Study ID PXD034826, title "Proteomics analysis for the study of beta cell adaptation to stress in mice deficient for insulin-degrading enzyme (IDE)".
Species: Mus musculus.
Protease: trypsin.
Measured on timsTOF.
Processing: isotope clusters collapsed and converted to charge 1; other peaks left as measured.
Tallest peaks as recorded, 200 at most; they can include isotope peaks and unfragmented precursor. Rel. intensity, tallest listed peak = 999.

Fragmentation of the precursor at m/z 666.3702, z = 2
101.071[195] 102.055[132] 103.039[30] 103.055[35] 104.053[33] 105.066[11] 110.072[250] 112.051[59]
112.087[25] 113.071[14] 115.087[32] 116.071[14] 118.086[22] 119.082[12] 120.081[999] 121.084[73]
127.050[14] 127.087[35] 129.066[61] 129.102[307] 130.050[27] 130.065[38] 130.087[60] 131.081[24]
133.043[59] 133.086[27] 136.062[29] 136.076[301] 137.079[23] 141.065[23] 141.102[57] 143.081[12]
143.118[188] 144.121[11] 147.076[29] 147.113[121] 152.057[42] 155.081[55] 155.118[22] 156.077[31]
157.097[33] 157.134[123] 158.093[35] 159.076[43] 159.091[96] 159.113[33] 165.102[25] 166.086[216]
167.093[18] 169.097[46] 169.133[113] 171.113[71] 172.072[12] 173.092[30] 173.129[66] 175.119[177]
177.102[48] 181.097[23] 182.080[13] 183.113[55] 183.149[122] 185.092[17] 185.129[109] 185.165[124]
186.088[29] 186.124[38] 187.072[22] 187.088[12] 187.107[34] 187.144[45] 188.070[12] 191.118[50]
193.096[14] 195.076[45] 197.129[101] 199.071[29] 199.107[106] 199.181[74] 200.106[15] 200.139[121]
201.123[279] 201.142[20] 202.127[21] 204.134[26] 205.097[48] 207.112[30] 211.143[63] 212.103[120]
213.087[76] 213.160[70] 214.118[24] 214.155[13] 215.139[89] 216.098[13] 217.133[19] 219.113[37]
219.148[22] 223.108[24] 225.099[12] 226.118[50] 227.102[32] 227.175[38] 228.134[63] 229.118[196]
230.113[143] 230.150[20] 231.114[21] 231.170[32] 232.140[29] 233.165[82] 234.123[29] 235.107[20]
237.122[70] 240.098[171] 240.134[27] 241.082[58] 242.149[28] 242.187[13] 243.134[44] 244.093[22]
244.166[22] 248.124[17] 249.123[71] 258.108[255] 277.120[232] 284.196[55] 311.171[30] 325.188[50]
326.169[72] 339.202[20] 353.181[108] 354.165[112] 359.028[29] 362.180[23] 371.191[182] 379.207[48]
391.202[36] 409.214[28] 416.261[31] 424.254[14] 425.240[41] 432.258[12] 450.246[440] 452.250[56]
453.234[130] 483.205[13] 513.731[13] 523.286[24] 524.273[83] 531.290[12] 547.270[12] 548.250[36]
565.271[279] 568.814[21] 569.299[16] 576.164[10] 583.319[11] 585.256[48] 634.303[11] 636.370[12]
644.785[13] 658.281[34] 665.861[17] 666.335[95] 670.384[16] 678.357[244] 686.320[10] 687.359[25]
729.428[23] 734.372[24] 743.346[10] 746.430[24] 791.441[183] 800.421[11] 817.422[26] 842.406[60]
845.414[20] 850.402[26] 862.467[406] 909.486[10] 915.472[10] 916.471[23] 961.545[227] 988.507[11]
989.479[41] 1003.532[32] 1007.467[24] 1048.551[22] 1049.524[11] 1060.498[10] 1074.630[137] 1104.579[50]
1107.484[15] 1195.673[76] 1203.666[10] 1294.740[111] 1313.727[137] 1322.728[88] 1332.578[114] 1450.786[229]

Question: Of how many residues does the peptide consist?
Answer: Residues: 12.

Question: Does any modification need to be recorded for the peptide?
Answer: Yes, deamidation on N8.

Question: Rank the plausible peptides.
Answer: QEIVALLN[Deamidated]AFGR
Confidence: 99%

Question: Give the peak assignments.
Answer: 101.071 a1, 102.055 E immonium, 112.087 R-NH3 immonium, 120.081 F immonium, 121.084 F immonium M+1, 143.118 int. VA-CO, 144.121 int. VA-CO M+1, 157.134 int. AL-CO, 158.093 y1-NH3, 159.076 int. N[Deamidated]A-CO, 171.113 int. VA, 175.119 y1, 177.102 int. FG-CO, 185.129 int. AL, 185.165 int. IV-CO, 187.072 int. N[Deamidated]A, 191.118 int. AF-CO, 199.181 int. LL-CO, 201.123 int. LN[Deamidated]-CO, 202.127 int. LN[Deamidated]-CO M+1, 205.097 int. FG, 213.160 int. IV, 215.139 int. EI-CO, 219.113 int. AF, 227.175 int. LL, 229.118 int. LN[Deamidated], 230.113 a2, 231.114 a2 M+1, 232.140 y2, 240.098 b2-H2O, 241.082 b2-NH3, 243.134 int. EI, 258.108 b2, 284.196 int. IVA, 353.181 b3-H2O, 354.165 b3-NH3, 362.180 y3-NH3, 371.191 b3, 379.207 y3, 450.246 y4, 452.250 b4-H2O, 453.234 b4-NH3, 523.286 b5-H2O, 524.273 b5-NH3, 548.250 y5-NH3, 565.271 y5, 636.370 b6-H2O, 678.357 y6, 791.441 y7, 961.545 y9, 1074.630 y10, 1203.666 y11

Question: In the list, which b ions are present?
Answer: b2 and b3.

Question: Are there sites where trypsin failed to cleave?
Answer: No missed sites.